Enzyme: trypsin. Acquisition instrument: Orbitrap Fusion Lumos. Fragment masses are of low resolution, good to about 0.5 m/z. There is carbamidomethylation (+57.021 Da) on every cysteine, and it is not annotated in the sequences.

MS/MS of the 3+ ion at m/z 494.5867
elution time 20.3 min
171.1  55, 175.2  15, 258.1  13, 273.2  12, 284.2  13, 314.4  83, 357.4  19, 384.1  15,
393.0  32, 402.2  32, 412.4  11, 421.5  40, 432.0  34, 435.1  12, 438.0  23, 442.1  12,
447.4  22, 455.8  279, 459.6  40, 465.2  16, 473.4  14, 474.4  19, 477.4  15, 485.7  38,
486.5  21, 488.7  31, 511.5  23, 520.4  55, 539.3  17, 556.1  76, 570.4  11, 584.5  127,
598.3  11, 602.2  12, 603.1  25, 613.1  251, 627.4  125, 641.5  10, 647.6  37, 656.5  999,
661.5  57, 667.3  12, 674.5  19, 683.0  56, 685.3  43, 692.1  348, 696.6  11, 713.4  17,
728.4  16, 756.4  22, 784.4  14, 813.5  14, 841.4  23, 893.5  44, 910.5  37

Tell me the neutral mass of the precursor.
Evaluating 3 × (m/z − 1.00728) gives 1480.738 Da.

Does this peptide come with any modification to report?
Negative.

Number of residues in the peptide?
It contains 16 residues.

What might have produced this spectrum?
1. VASGGAEPADAPAGRR, probability 0.99

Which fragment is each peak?
171.1 → b2
314.4 → y6^2
455.8 → y9^2
511.5 → y10-H2O^2
520.4 → y10^2
584.5 → y12^2
613.1 → y13^2
627.4 → y6
656.5 → y14^2
683.0 → y15-H2O^2
692.1 → y15^2
910.5 → y9

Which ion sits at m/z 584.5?
The ion observed at m/z 584.5 is y12^2. It represents the last 12 residues (GAEPADAPAGRR), charge 2+.

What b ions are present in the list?
b2.

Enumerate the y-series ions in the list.
y6, y9, y10, y12, y13, y14 and y15.

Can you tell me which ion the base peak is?
The peak at m/z 656.5 belongs to y14^2, i.e. the last 14 residues (SGGAEPADAPAGRR), charge 2+.